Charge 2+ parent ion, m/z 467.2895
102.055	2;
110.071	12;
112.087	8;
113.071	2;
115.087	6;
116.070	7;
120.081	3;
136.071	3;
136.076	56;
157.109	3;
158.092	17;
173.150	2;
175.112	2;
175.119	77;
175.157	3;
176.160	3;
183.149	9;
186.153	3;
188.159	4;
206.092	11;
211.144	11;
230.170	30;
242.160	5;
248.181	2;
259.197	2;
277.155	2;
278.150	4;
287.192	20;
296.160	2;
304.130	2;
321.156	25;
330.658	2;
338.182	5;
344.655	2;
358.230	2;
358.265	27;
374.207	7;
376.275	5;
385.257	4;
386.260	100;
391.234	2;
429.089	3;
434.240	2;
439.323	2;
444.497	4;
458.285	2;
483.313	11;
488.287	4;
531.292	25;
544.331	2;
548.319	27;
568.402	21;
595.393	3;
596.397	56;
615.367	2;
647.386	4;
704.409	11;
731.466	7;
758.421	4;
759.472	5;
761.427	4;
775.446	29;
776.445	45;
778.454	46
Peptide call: [TMT6plex]-GLGM[Oxidation]VVL
Est. probability: 0.40
Could also be: [TMT6plex]-GASVTLR with an M+1 precursor, probability 0.10; something else, probability 0.50
The evidence is split between these peptides.
Observed mass: 932.564 Da
Peak annotations (best match):
  647.386 y6
  287.192 b1
  259.197 a1
  458.285 p-H2O++
  230.170 intact tag

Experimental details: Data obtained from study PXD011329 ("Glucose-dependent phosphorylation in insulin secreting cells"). Sample origin: Rattus norvegicus. Sample details: strain: INS-1E; material: cell lysate; medium: Krebs-Ringer bicarbonate HEPES buffer; extract: TiO2 phosphopeptide-enriched; multiplexed conditions: high glucose 16.7 mM and low glucose 2.5 mM at 5, 30 and 60 min. Proteolytic enzyme: trypsin. These spectra were measured on LTQ Orbitrap Elite.